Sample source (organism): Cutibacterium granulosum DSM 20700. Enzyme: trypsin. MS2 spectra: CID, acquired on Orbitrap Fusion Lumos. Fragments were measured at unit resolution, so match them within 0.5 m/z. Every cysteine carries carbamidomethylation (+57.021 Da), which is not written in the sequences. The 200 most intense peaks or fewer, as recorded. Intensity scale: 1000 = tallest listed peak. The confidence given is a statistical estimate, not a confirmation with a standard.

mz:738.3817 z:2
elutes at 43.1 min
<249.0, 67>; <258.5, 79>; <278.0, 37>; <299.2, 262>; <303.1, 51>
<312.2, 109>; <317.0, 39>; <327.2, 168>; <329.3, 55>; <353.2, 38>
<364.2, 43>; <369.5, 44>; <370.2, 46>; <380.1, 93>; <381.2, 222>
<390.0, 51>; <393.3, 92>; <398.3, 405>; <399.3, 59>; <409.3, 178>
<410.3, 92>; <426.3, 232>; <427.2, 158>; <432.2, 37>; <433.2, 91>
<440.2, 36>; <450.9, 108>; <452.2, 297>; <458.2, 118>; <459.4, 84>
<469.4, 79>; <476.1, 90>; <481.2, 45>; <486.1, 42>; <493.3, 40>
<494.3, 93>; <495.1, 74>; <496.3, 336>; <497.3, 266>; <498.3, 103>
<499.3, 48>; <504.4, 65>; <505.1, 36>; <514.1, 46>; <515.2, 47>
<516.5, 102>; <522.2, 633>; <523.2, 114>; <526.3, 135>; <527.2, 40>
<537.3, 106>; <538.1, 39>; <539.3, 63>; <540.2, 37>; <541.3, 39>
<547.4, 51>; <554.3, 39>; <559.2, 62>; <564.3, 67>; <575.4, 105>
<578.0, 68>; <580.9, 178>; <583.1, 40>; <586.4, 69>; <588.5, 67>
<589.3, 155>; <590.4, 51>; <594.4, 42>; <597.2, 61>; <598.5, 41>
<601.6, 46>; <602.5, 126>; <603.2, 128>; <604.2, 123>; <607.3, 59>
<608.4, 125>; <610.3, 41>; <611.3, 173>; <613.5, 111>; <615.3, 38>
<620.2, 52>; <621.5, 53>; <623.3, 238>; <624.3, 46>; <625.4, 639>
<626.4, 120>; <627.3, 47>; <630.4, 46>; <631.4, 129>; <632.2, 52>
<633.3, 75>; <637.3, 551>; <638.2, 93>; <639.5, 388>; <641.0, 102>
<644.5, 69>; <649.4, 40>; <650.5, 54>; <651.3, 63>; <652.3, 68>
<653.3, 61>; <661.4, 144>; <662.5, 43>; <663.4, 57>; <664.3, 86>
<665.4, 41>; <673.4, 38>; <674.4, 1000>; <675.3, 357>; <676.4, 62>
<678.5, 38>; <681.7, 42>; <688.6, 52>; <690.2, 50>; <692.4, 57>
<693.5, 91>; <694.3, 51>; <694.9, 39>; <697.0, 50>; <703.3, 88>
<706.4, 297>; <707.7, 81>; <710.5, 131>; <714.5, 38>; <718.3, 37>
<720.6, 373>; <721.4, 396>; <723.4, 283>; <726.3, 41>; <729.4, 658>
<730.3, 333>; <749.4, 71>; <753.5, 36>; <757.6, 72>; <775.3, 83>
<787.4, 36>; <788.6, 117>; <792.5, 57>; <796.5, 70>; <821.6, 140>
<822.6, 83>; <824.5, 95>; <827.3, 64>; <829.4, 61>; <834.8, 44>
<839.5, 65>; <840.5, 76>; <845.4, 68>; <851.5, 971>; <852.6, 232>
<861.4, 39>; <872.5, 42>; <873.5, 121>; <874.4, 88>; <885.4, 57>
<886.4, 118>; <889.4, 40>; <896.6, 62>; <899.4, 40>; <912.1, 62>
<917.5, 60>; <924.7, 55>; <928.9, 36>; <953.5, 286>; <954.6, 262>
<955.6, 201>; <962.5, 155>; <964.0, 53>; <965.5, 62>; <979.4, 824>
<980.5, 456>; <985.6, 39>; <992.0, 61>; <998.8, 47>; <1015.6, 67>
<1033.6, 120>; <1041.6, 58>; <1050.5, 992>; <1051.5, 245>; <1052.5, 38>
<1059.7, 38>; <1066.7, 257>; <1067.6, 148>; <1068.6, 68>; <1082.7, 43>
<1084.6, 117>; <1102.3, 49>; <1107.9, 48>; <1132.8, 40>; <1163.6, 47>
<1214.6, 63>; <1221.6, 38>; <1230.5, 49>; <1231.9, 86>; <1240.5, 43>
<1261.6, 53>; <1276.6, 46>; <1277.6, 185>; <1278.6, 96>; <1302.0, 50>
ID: VVGGLAQLTDEM[Oxidation]AR
Confidence: 99%
Elemental formula: C61H106N18O22S; Calculated monoisotopic mass: 1474.7450 Da; Error: +2.6 ppm; Explained intensity: 38%; Bonds covered: 8 of 13
Matched peaks:
- y(3), 393.3
- y(4), 522.2
- y(5), 637.3
- y(7), 851.5
- y(8), 979.4
- y(9), 1050.5
- y(10), 1163.6
- y(12), 1277.6
- y(12)(2+), 639.5
- b(5), 426.3
- b(6), 497.3
- b(7), 625.4
- b(9), 839.5
- y(8)-NH3, 962.5
- b(7)-NH3, 608.4
- b(9)-H2O, 821.6
- a(5), 398.3
- a(6), 469.4
- b(8)-NH3 or y(6)-NH3, 721.4
- p-H2O(2+), 729.4
- b(6) 13C, 498.3
- y(4) 13C, 523.2
- b(7) 13C, 626.4
- y(5) 13C, 638.2
- b(9)-H2O 13C, 822.6
- y(7) 13C, 852.6
- y(8) 13C, 980.5
- y(9) 13C, 1051.5
- y(12) 13C, 1278.6